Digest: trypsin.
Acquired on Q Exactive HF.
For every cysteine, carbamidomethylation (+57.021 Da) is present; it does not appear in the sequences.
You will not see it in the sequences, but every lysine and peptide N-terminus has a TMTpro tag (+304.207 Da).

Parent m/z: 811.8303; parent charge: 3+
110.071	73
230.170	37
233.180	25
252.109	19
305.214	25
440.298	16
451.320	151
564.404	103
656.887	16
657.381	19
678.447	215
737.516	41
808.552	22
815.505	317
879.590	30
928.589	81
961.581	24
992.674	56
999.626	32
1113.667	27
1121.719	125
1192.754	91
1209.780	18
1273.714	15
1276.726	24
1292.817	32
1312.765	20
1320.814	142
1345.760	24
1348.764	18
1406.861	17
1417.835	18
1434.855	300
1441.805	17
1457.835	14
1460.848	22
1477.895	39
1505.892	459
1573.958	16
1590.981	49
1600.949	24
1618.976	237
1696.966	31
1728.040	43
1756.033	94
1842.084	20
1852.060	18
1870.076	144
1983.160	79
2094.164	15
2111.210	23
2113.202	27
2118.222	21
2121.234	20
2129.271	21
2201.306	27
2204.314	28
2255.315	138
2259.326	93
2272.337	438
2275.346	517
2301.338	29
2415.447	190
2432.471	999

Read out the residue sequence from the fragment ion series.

Precursor at m/z 811.8303 and 3+, hence neutral mass 2432.469 Da.

From a start of water plus a proton (19.018), the y ions read from the C-terminal end:
y1 451.320: +432.302 = K(+304.21)
y2 564.404: +113.084 = L/I
y3 678.447: +114.043 = N
y4 815.505: +137.058 = H
y5 928.589: +113.084 = L/I
y6 999.626: +71.037 = A
y7 1113.667: +114.041 = N
y9 1312.765: +199.098 = perhaps A + Q (order unknown)
y10 1441.805: +129.040 = E
y(n) 1696.966: +255.161 = perhaps R + V (order unknown)
Taking the last y ion from MH+ leaves 736.51 = K(+304.21) with the terminal +304.21

b series read N-terminus first; origin at a proton (1.007):
b1 737.516: +736.509 = K(+304.21) with the terminal +304.21
b2 808.552: +71.036 = A
b3 879.590: +71.038 = A
b4 992.674: +113.084 = L/I
b5 1121.719: +129.045 = E
b6 1192.754: +71.035 = A
b7 1320.814: +128.060 = Q
b8 1434.855: +114.041 = N
b9 1505.892: +71.037 = A
b10 1618.976: +113.084 = L/I
b11 1756.033: +137.057 = H
b12 1870.076: +114.043 = N
b13 1983.160: +113.084 = L/I
The whole peptide (MH+ - H2O) lies 432.31 above the last b ion, matching K(+304.21)

Peptide matched to the spectrum: KAALEAQNALHNIK, computed mass 2432.469 Da. Caveat: nothing in these steps tells L from I.

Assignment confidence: 99%
Annotated peaks: 110.07 [immonium H] | 252.11 [HN internal] | 305.21 [whole tag] | 440.30 [b3 2+] | 451.32 [y1] | 564.40 [y2] | 656.89 [y9 2+] | 678.45 [y3] | 737.52 [b1] | 808.55 [b2] | 815.51 [y4] | 879.59 [b3] | 928.59 [y5] | 992.67 [b4] | 999.63 [y6] | 1113.67 [y7] | 1121.72 [b5] | 1192.75 [b6] | 1292.82 [a7] | 1312.77 [y9] | 1320.81 [b7] | 1406.86 [a8] | 1417.84 [b8-NH3] | 1434.86 [b8] | 1441.81 [y10] | 1477.90 [a9] | 1505.89 [b9] | 1590.98 [a10] | 1618.98 [b10] | 1696.97 [y13] | 1728.04 [a11] | 1756.03 [b11] | 1842.08 [a12] | 1852.06 [b12-H2O] | 1870.08 [b12] | 1983.16 [b13]